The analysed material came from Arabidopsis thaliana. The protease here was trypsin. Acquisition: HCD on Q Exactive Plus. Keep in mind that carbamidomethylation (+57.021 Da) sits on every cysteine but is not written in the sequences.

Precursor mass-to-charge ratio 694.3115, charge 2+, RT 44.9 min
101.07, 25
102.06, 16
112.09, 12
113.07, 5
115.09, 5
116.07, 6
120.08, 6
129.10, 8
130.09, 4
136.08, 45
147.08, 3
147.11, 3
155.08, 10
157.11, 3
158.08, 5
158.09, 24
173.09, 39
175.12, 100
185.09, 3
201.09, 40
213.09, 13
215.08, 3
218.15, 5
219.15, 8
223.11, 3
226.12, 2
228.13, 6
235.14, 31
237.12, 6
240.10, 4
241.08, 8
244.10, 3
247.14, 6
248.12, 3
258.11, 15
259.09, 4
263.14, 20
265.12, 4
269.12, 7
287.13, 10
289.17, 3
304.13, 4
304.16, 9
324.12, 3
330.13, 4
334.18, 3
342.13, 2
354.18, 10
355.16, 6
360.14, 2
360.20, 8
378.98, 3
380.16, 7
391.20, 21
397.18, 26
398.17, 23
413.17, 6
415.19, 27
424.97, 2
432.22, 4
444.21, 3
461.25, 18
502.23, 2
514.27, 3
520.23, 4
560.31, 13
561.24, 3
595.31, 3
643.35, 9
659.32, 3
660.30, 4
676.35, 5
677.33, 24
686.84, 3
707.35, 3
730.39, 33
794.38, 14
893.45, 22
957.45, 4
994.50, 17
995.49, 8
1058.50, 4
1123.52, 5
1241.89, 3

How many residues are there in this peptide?
Its length is 12 residues.

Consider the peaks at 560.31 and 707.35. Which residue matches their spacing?
The peaks are 147.04 apart, matching methionine (M) with oxidation with residue mass 147.04.

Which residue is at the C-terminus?
R, arginine.

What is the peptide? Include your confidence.
AEETYSM[Oxidation]VTANR
Conf.: very strong, 99%
Other candidates: none

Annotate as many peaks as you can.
{"Imm-E": 102.06, "Imm-R-NH3": 112.09, "Imm-Y": 136.08, "y1-H2O": 157.11, "y1-NH3": 158.09, "a2": 173.09, "y1": 175.12, "b2": 201.09, "int(TAN-H2O)": 269.12, "int(TAN)": 287.13, "y2": 289.17, "b3": 330.13, "y6++": 354.18, "y3": 360.20, "b4-H2O": 413.17, "y4-NH3": 444.21, "y4": 461.25, "y5": 560.31, "y6-CH4SO": 643.35, "y6": 707.35, "y7-CH4SO": 730.39, "y7": 794.38, "y8-CH4SO": 893.45, "y8": 957.45, "y9-CH4SO": 994.50, "y9": 1058.50}

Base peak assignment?
At m/z 175.12: y1, corresponding to the last residue (R), charge 1+.

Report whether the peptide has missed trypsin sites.
Zero.

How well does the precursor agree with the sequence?
The calculated value is m/z 694.3115, and the resulting error is -0.1 ppm.

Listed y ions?
y1, y2, y3, y4, y5, y6, y7, y8 and y9.